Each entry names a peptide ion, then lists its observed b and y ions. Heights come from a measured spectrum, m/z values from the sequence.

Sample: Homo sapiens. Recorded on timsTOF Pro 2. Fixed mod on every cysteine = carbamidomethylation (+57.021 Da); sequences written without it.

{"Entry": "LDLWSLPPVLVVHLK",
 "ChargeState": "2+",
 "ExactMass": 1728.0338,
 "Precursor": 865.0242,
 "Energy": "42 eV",
 "mz": [229.118, 342.202, 397.256, 496.324, 528.282, 595.393, 615.314, 708.477, 728.398, 807.545, 825.451, 904.598, 1001.651, 1021.572, 1114.735, 1201.767, 1387.846],
 "intensity": [41, 56, 42, 15, 34, 35, 81, 25, 36, 25, 58, 23, 100, 48, 33, 10, 37],
 "label": ["b2+", "b3+", "y3+", "y4+", "b4+", "y5+", "b5+", "y6+", "b6+", "y7+", "b7+", "y8+", "y9+", "b9+", "y10+", "y11+", "y12+"]}

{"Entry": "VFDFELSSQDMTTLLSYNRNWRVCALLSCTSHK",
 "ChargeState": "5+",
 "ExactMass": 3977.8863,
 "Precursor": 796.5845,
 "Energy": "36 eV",
 "mz": [247.144, 284.172, 362.171, 371.204, 416.703, 472.251, 509.239, 632.282, 638.282, 638.313, 719.314, 751.366, 832.398, 838.398, 866.424, 925.430, 945.482, 1053.489, 1083.028, 1124.533, 1126.544, 1168.516, 1299.556],
 "intensity": [33, 59, 100, 71, 78, 27, 38, 39, 25, 27, 68, 97, 43, 58, 25, 23, 20, 25, 41, 5, 43, 28, 29],
 "label": ["b2+", "y2+", "b3+", "y3+", "y7++", "y4+", "b4+", "y5+", "b5+", "y11++", "y6+", "b6+", "y7+", "b7+", "y14++", "b8+", "y8+", "b9+", "y17++", "b19++", "y18++", "b10+", "b11+"]}

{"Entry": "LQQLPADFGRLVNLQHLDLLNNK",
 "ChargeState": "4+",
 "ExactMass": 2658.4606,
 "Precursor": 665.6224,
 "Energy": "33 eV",
 "mz": [242.150, 261.156, 370.208, 375.199, 483.293, 483.772, 488.283, 547.801, 601.367, 604.343, 620.346, 661.365, 669.880, 716.394, 726.902, 766.409, 767.441, 783.444, 829.478, 845.492, 847.473, 874.002, 947.536, 966.537, 970.499, 972.544, 1005.050, 1040.568, 1089.095, 1094.595, 1126.600, 1145.637, 1200.163, 1207.679, 1321.722, 1420.791, 1452.796],
 "intensity": [65, 24, 67, 30, 25, 12, 22, 32, 25, 20, 26, 51, 17, 100, 8, 8, 21, 18, 22, 17, 19, 24, 17, 36, 14, 13, 23, 28, 45, 15, 8, 17, 12, 2, 5, 13, 15],
 "label": ["b2+", "y2+", "b3+", "y3+", "b4+", "y8++", "y4+", "y9++", "y5+", "y10++", "b11++", "y11++", "b12++", "y6+", "b13++", "b7+", "y13++", "b14++", "y7+", "y14++", "b15++", "y15++", "y16++", "y8+", "b9+", "b17++", "y17++", "y18++", "y19++", "y9+", "b10+", "y20++", "b21++", "y10+", "y11+", "y12+", "b13+"]}

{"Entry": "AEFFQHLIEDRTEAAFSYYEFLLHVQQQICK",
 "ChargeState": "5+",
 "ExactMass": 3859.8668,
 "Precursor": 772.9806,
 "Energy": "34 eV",
 "mz": [307.143, 348.155, 420.228, 520.769, 548.286, 577.311, 633.853, 676.345, 707.387, 744.367, 771.909, 804.403, 808.889, 844.407, 853.440, 873.425, 879.926, 903.472, 934.972, 953.460, 978.488, 996.976, 1040.531, 1052.022, 1078.508, 1224.561, 1683.832],
 "intensity": [8, 39, 45, 37, 43, 52, 16, 23, 100, 46, 62, 25, 45, 39, 84, 31, 55, 26, 32, 32, 32, 50, 33, 33, 30, 25, 4],
 "label": ["y2+", "b3+", "y3+", "y8++", "y4+", "y9++", "y10++", "y5+", "y11++", "b12++", "y12++", "y6+", "b13++", "b14++", "y13++", "b7+", "b15++", "y7+", "y14++", "b16++", "y15++", "b17++", "y8+", "y16++", "b18++", "b20++", "y27++"]}

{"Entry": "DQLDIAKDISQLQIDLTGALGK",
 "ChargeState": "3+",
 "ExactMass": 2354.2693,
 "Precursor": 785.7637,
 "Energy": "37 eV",
 "mz": [244.093, 357.177, 445.277, 472.204, 506.769, 546.325, 564.835, 585.288, 614.314, 656.325, 659.409, 670.856, 672.380, 734.886, 774.436, 784.420, 786.436, 791.428, 850.483, 886.002, 887.520, 942.544, 956.007, 984.518, 1000.057, 1012.531, 1015.578, 1076.578, 1099.563, 1128.662, 1227.622, 1340.706],
 "intensity": [79, 47, 73, 100, 88, 83, 92, 67, 63, 61, 61, 79, 76, 97, 53, 68, 30, 69, 41, 69, 76, 69, 61, 57, 57, 29, 44, 56, 53, 57, 44, 62],
 "label": ["b2+", "b3+", "y5+", "b4+", "b9++", "y6+", "y11++", "b5+", "b11++", "b6+", "y7+", "b12++", "y13++", "b13++", "y8+", "b7+", "y15++", "b14++", "y16++", "y17++", "y9+", "y18++", "b17++", "b18++", "y19++", "b9+", "y10+", "b20++", "b10+", "y11+", "b11+", "b12+"]}

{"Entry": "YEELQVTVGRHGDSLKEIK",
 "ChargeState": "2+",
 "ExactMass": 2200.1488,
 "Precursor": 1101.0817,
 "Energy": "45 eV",
 "mz": [663.298, 717.451, 832.477, 1439.797, 1538.865],
 "intensity": [88, 93, 100, 10, 26],
 "label": ["b5+", "y6+", "y7+", "y13+", "y14+"]}

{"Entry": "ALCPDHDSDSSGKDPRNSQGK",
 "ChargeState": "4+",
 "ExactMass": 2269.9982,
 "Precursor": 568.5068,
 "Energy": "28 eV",
 "mz": [393.714, 630.818, 731.848, 743.299, 786.422, 789.361, 1242.469],
 "intensity": [100, 83, 58, 48, 63, 66, 61],
 "label": ["y7++", "y12++", "y14++", "b14++", "y7+", "y15++", "b12+"]}

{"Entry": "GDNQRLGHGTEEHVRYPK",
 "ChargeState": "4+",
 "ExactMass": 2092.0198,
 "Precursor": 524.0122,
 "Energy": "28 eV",
 "mz": [400.232, 464.754, 518.750, 571.258, 608.309, 647.792, 662.398, 676.839, 741.364, 799.457, 928.500],
 "intensity": [77, 49, 75, 50, 100, 96, 22, 96, 78, 57, 41],
 "label": ["y6++", "y7++", "b10++", "b5+", "y10++", "b12++", "y5+", "y11++", "b7+", "y6+", "y7+"]}

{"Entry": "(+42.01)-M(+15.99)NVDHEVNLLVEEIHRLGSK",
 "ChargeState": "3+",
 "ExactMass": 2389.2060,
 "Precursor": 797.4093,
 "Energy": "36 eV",
 "mz": [304.096, 349.209, 403.165, 404.250, 405.751, 560.352, 584.328, 612.290, 655.250, 661.824, 697.410, 697.412, 754.433, 784.293, 803.967, 810.494, 868.489, 883.361, 937.018, 939.537, 993.989, 994.532, 997.404, 1068.580, 1079.042, 1101.087, 1110.488, 1167.648, 1223.573, 1580.726],
 "intensity": [43, 86, 57, 25, 80, 69, 100, 72, 44, 56, 48, 39, 52, 51, 57, 43, 57, 24, 39, 59, 57, 58, 32, 29, 55, 66, 36, 15, 23, 44],
 "label": ["b2+", "y6++", "b3+", "y4+", "y7++", "y5+", "y10++", "b10++", "b5+", "b11++", "y6+", "y12++", "y13++", "b6+", "y14++", "y7+", "y15++", "b7+", "y16++", "y8+", "b16++", "y17++", "b8+", "y9+", "b18++", "y19++", "b9+", "y10+", "b10+", "b13+"]}

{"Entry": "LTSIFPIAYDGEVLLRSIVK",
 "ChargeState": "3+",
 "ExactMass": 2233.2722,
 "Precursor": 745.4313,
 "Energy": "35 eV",
 "mz": [415.255, 557.353, 562.324, 659.376, 788.459, 836.985, 910.519, 1010.578],
 "intensity": [20, 100, 37, 15, 67, 77, 44, 73],
 "label": ["b4+", "y10++", "b5+", "b6+", "y14++", "y15++", "y16++", "y18++"]}

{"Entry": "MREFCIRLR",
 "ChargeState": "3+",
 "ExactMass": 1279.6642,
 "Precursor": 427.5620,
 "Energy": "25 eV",
 "mz": [288.203, 417.191, 419.191, 432.747, 497.241, 497.269, 553.784, 564.260, 724.291, 837.375, 864.487],
 "intensity": [53, 17, 65, 82, 74, 43, 35, 61, 100, 52, 42],
 "label": ["y2+", "b3+", "b6++", "y6++", "b7++", "y7++", "b8++", "b4+", "b5+", "b6+", "y6+"]}

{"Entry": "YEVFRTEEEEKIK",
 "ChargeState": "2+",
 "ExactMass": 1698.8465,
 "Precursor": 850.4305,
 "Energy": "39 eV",
 "mz": [388.292, 517.334, 775.420, 796.399, 1161.611, 1183.527, 1312.569],
 "intensity": [79, 46, 38, 100, 71, 53, 68],
 "label": ["y3+", "y4+", "y6+", "b6+", "y9+", "b9+", "b10+"]}